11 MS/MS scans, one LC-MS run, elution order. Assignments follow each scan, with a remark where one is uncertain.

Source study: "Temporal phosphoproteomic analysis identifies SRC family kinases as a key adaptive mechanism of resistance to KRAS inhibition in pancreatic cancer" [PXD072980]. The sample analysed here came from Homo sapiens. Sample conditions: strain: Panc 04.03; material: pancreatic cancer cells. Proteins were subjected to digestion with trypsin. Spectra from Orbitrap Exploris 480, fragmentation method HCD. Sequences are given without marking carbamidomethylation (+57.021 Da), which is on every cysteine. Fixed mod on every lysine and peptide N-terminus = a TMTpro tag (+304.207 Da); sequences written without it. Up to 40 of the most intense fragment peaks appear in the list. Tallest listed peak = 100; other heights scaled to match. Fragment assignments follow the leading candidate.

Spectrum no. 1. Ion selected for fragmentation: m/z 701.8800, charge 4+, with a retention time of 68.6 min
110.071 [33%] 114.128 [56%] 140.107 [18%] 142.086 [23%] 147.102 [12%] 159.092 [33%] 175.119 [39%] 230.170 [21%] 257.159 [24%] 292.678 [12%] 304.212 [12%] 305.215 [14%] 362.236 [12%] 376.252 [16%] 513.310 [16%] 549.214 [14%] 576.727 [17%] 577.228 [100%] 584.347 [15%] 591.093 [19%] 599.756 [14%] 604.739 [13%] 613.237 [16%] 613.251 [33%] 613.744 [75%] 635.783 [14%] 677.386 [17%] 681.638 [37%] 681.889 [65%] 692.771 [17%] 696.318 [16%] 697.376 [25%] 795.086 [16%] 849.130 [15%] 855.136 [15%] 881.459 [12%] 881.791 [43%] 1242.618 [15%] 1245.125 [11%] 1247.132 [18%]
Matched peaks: 175.12 [y(1) +R]; 795.09 [b(12)(3+)]; 681.89 [b(7)-17(2+)]; 697.38 [precursor-17(4+)]; 305.22 [cleaved tag]
Best candidate: NGNEKEVKEY(+79.97)AQVFR as its M+1 isotope - 35%
Observed mass: 2803.491 Da (M+1 peak)

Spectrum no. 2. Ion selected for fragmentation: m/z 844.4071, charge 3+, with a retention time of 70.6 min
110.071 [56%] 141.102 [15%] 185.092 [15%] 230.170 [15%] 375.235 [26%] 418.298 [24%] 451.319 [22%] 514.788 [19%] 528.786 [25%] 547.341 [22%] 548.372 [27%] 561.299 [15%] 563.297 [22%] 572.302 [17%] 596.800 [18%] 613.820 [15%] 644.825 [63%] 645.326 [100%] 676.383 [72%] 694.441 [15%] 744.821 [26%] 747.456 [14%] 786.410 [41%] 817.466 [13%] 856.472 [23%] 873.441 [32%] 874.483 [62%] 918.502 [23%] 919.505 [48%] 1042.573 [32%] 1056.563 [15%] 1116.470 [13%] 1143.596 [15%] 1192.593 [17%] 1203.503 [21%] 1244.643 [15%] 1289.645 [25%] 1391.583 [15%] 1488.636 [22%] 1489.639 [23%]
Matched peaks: 375.24 [y(3) +SLR]; 561.30 [y(5) +AD]; 786.41 [y(7) +PQ]; 873.44 [y(8) +S]; 1116.47 [y(9) +Y(+79.97)]; 1203.50 [y(10) +S]; 1391.58 [y(12) +ST]; 1488.64 [y(13) +P]; 744.82 [y(13)(2+)]; 418.30 [b(1) +L]; 547.34 [b(2) +E]; 676.38 [b(3) +E]; 874.48 [b(5) +PT]; 1042.57 [b(7) +PA]; 856.47 [b(5)-18]; 185.09 [internal PS]; 1489.64 [y(13) M+1]
Best candidate: LEEPTPAPSTSY(+79.97)SPQADSLR as its M+1 isotope - 99%
Share of listed intensity explained: 44% | Observed mass: 2530.199 Da (M+1 peak)

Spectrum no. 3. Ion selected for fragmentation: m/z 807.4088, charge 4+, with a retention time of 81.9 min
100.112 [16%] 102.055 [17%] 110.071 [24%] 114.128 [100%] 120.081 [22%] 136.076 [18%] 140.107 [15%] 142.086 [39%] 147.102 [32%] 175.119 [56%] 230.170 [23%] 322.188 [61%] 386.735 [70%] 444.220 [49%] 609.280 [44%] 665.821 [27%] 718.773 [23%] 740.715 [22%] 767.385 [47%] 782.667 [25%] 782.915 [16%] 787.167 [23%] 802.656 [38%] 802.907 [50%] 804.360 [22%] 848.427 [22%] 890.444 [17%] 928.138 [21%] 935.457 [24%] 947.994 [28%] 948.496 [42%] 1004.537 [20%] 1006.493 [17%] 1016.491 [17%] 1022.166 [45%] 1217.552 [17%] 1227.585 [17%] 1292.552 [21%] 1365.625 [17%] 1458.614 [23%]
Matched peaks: 175.12 [y(1) +R]; 444.22 [y(4) +PGD]; 848.43 [y(8)]; 935.46 [y(9) +S]; 1006.49 [y(10) +A]; 1365.63 [y(13) +TEE]; 947.99 [y(15)(2+) +PK]; 1004.54 [y(16)(2+) +I]; 386.74 [b(4)(2+)]; 1217.55 [b(7) +SY(+79.97)D]; 609.28 [b(7)(2+)]; 665.82 [b(8)(2+) +I]; 802.66 [precursor-17(4+)]; 102.06 [imm(E)]; 120.08 [imm(F)]; 136.08 [imm(Y)]; 802.91 [precursor-17(4+) M+1]; 948.50 [y(15)(2+) M+1]
Best candidate: RPVDSY(+79.97)DIPKTEEASSGFLPGDR as its M+2 isotope - 90%
Share of listed intensity explained: 47% | Observed mass: 3225.606 Da (M+2 peak)

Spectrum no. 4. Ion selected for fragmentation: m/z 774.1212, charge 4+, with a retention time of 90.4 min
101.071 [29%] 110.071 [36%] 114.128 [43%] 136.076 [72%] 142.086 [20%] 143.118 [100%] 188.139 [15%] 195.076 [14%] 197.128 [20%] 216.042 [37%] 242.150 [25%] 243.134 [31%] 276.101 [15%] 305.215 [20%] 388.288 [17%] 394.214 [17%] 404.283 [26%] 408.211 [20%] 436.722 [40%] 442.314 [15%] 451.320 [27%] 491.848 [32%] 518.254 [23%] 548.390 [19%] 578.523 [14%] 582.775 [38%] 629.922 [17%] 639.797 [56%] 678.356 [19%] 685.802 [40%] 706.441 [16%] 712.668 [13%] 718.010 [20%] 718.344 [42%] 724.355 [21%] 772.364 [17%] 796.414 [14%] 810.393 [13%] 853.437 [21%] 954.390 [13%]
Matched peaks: 678.36 [b(3) +MQN]; 408.21 [b(4)(2+) +H]; 436.72 [b(5)(2+) +G]; 518.25 [b(6)(2+) +Y]; 582.78 [b(7)(2+) +E]; 639.80 [b(8)(2+) +N]; 718.01 [b(12)(3+)]; 772.36 [b(13)(3+) +Y]; 242.15 [y(2)-18]; 243.13 [y(2)-17]; 101.07 [imm(Q)]; 110.07 [imm(H)]; 136.08 [imm(Y)]; 216.04 [imm(Y(ph))]; 305.22 [cleaved tag]; 718.34 [b(12)(3+) M+1]
Best candidate: MQNHGYENPTY(+79.97)KYLEQM(+15.99)QI as its M+2 isotope - 45%; or MQNHGYENPTYKY(+79.97)LEQM(+15.99)QI as its M+2 isotope - 40%
The peaks do not settle the modification site.
Observed mass: 3092.456 Da (M+2 peak)

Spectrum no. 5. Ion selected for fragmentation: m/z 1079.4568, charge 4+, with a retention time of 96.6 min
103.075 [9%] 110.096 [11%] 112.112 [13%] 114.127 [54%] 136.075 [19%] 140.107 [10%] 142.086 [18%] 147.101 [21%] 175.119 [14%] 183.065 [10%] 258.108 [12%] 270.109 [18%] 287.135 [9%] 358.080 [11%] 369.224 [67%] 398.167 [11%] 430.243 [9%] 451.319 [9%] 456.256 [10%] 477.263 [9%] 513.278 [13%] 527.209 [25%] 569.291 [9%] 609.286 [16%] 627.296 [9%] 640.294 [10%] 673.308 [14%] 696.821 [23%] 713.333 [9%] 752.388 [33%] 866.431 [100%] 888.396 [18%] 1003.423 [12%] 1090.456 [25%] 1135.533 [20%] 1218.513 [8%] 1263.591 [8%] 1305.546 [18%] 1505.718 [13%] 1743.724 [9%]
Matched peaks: 175.12 [y(1) +R]; 369.22 [y(3) +PP]; 456.26 [y(4) +S]; 513.28 [y(5) +G]; 673.31 [y(6) +C]; 888.40 [y(8) +SQ]; 1003.42 [y(9) +D]; 1090.46 [y(10) +S]; 1218.51 [y(11) +Q]; 1305.55 [y(12) +S]; 1743.72 [y(16)]; 477.26 [b(2) +GD]; 752.39 [b(4) +FQ]; 866.43 [b(5) +N]; 1135.53 [b(8) +PGD]; 1263.59 [b(9) +Q]; 1505.72 [b(11) +EL]; 258.11 [internal QE]; 270.11 [internal PGD]; 358.08 [internal NY(+79.97)]; 398.17 [internal PGDQ]; 527.21 [internal PGDQE]; 640.29 [internal PGDQEL]; 136.08 [imm(Y)]
Best candidate: GDFQNPGDQELLSSEENY(+79.97)YSTSYSQSDSQCGSPPR as its M+1 isotope - 40%; or GDFQNPGDQELLSSEENYY(+79.97)STSYSQSDSQCGSPPR as its M+1 isotope - 30%; or GDFQNPGDQELLS(+79.97)SEENYYSTSYSQSDSQCGSPPR as its M+1 isotope - 10%; or GDFQNPGDQELLSS(+79.97)EENYYSTSYSQSDSQCGSPPR as its M+1 isotope - 10%
The peaks do not settle the modification site.
Observed mass: 4313.798 Da (M+1 peak)

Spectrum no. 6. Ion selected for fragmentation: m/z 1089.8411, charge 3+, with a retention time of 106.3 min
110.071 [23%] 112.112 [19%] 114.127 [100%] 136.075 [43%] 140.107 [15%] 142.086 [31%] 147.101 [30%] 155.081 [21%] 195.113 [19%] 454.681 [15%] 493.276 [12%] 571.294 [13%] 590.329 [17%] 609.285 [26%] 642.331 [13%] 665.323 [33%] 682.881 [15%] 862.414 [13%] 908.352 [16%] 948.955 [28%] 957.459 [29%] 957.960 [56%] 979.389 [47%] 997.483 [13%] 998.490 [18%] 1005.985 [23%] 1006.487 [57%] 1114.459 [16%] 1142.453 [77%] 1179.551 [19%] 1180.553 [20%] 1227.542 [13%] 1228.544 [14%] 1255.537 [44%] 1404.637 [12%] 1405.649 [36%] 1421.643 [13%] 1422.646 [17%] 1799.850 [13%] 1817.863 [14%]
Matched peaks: 571.29 [y(5)]; 642.33 [y(6) +A]; 862.41 [y(8) +GY]; 1179.55 [y(11) +PGY]; 1405.65 [y(13) +PE]; 957.46 [y(18)(2+)]; 1005.99 [y(19)(2+) +P]; 665.32 [b(4)]; 1142.45 [b(7) +YAY(+79.97)]; 1255.54 [b(8) +I]; 948.96 [y(18)-17(2+)]; 1114.46 [a(7)]; 1227.54 [a(8)]; 136.08 [imm(Y)]; 957.96 [y(18)(2+) M+1]; 1006.49 [y(19)(2+) M+1]; 1180.55 [y(11) M+1]; 1228.54 [a(8) M+1]
Best candidate: GGMDYAY(+79.97)IPPP(+15.99)GLQPEPGYGYAPNQGR as its M+2 isotope - 80%
Observed mass: 3266.501 Da (M+2 peak)

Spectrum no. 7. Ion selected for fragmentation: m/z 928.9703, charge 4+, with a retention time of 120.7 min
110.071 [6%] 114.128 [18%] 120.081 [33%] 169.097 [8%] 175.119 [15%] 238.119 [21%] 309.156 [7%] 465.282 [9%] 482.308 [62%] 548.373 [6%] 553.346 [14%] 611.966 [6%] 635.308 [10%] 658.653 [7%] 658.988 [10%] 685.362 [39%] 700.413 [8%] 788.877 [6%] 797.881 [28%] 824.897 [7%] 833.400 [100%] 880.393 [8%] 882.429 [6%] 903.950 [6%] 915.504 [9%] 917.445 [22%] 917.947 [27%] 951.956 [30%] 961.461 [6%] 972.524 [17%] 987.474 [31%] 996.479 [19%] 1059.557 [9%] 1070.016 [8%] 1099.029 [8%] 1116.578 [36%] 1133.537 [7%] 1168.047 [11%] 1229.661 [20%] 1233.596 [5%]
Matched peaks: 175.12 [y(1) +R]; 482.31 [y(4) +PPL]; 553.35 [y(5) +A]; 700.41 [y(6) +F]; 915.50 [y(9) +GSA]; 972.52 [y(10) +G]; 1059.56 [y(11) +S]; 1116.58 [y(12) +G]; 1229.66 [y(13) +L]; 797.88 [b(12)(2+)]; 833.40 [b(13)(2+) +A]; 917.45 [b(15)(2+) +PA]; 996.48 [b(17)(2+) +SA]; 1070.02 [b(18)(2+) +F]; 465.28 [y(4)-17]; 788.88 [b(12)-18(2+)]; 951.96 [b(16)-18(2+)]; 987.47 [b(17)-18(2+)]; 1133.54 [b(20)-17(2+)]; 1233.60 [b(22)-17(2+)]; 169.10 [internal PA]; 120.08 [imm(F)]; 917.95 [b(15)(2+) M+1]
Best candidate: GPSPRPPATAY(+79.97)DAPASAFGSSLLGSGGSAFAPPLR as its M+1 isotope - 90%
Share of listed intensity explained: 74% | Observed mass: 3711.852 Da (M+1 peak)

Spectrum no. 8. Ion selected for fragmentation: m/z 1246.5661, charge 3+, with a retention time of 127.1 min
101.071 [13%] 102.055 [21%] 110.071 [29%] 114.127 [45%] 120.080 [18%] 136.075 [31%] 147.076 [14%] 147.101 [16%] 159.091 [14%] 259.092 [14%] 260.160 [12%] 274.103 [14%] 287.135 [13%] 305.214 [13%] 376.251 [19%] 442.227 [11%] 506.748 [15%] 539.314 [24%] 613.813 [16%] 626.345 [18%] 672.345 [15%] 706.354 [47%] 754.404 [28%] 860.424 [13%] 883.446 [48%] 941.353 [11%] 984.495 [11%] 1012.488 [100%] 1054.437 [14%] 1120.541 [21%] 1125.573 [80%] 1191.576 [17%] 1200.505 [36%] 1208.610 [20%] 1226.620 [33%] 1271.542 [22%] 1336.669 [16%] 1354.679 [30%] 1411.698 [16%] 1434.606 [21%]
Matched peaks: 147.08 [y(1) +Q]; 260.16 [y(2) +L]; 672.35 [y(5) +HFQ]; 860.42 [y(7) +ST]; 1200.51 [y(9) +PY(+79.97)]; 1271.54 [y(10) +A]; 1434.61 [y(11) +Y]; 376.25 [b(1) +A]; 539.31 [b(2) +Y]; 626.35 [b(3) +S]; 754.40 [b(4) +Q]; 883.45 [b(5) +E]; 1012.49 [b(6) +E]; 1125.57 [b(7) +I]; 1226.62 [b(8) +T]; 1354.68 [b(9) +Q]; 1411.70 [b(10) +G]; 1208.61 [b(8)-18]; 1336.67 [b(9)-18]; 984.50 [a(6)]; 259.09 [internal EE]; 274.10 [internal TGD]; 287.14 [internal TQG]; 101.07 [imm(Q)]; 102.06 [imm(E)]; 110.07 [imm(H)]; 120.08 [imm(F)]; 136.08 [imm(Y)]; 305.21 [cleaved tag]
Best candidate: AYSQEEITQGFEETGDTLYAPY(+79.97)STHFQLQ - 75%; or AYSQEEITQGFEETGDTLY(+79.97)APYSTHFQLQ - 25%
The peaks do not settle the modification site.
Observed mass: 3736.676 Da

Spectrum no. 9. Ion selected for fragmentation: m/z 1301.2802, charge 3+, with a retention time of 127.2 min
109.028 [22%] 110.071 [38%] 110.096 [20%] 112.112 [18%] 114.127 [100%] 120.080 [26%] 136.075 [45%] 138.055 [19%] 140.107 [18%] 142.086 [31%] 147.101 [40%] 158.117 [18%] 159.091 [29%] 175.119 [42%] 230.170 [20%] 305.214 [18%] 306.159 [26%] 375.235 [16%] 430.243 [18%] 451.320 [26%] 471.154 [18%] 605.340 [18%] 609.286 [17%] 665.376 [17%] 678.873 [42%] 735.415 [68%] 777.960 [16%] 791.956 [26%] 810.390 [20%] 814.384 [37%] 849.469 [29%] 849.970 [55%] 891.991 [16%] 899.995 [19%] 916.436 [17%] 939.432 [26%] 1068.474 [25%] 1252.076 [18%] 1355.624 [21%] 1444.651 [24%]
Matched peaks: 175.12 [y(1) +R]; 375.24 [y(3) +SL]; 810.39 [y(6) +CFQ]; 939.43 [y(7) +E]; 1068.47 [y(8) +E]; 1355.62 [y(11) +STV]; 605.34 [b(5)(2+)]; 678.87 [b(6)(2+) +F]; 735.42 [b(7)(2+) +L]; 791.96 [b(8)(2+) +I]; 849.47 [b(9)(2+) +D]; 900.00 [b(10)(2+) +T]; 120.08 [imm(F)]; 136.08 [imm(Y)]; 305.21 [cleaved tag]; 849.97 [b(9)(2+) M+1]
Best candidate: EDKNNFLIDTASESEY(+79.97)STVEECFQSLR as its M+2 isotope - 85%
Share of listed intensity explained: 44% | Observed mass: 3900.819 Da (M+2 peak)

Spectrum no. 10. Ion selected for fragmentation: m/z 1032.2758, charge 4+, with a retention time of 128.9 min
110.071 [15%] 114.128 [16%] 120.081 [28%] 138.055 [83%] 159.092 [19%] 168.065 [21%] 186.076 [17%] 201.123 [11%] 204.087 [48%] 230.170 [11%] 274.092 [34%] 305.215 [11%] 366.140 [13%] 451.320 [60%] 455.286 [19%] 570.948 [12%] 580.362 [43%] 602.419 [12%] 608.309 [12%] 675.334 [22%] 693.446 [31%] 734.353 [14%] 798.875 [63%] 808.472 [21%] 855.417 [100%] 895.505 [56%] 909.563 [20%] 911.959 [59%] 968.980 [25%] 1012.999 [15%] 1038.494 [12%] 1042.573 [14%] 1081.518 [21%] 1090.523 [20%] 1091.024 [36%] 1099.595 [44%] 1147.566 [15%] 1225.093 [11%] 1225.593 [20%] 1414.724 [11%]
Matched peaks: 451.32 [y(1) +K]; 580.36 [y(2) +E]; 693.45 [y(3) +L]; 808.47 [y(4) +D]; 895.51 [y(5) +S]; 1042.57 [y(6) +F]; 1099.60 [y(7) +G]; 909.56 [b(3) +GKD]; 455.29 [b(3)(2+)]; 734.35 [b(7)(2+)]; 798.88 [b(8)(2+) +E]; 855.42 [b(9)(2+) +L]; 911.96 [b(10)(2+) +L]; 968.98 [b(11)(2+) +N]; 1090.52 [b(14)-18(2+)]; 1091.02 [b(14)-17(2+)]; 1147.57 [b(15)-17(2+)]; 201.12 [internal SI]; 120.08 [imm(F)]; 305.22 [cleaved tag]
Best candidate: GKDGEY(+79.97)EELLNSSSISSLLDAQGFSDLEK as its M+2 isotope - 90%
Share of listed intensity explained: 62% | Observed mass: 4125.074 Da (M+2 peak)

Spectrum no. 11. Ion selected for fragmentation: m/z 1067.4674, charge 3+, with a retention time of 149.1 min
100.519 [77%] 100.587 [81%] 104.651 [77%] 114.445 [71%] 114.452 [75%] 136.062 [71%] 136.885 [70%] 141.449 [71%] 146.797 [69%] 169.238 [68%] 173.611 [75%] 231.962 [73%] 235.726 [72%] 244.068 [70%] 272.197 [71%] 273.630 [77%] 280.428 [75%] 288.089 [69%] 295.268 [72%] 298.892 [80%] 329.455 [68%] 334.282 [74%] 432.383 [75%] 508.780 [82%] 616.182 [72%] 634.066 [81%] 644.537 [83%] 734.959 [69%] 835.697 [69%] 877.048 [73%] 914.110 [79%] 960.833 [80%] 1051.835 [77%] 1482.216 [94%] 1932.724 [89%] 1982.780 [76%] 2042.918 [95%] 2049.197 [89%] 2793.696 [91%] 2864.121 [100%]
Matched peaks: 508.78 [y(5)(2+)]
Best candidate: GPDEAM(+15.99)EDGEEGSDDEAEWVVT(+79.97)K as its M+1 isotope - 55%; or RSCREGICGSCAMNINGGNT(+79.97)LACTR as its M+1 isotope - 10%
More than one peptide fits the precursor and some of the fragments.
Observed mass: 3199.380 Da (M+1 peak)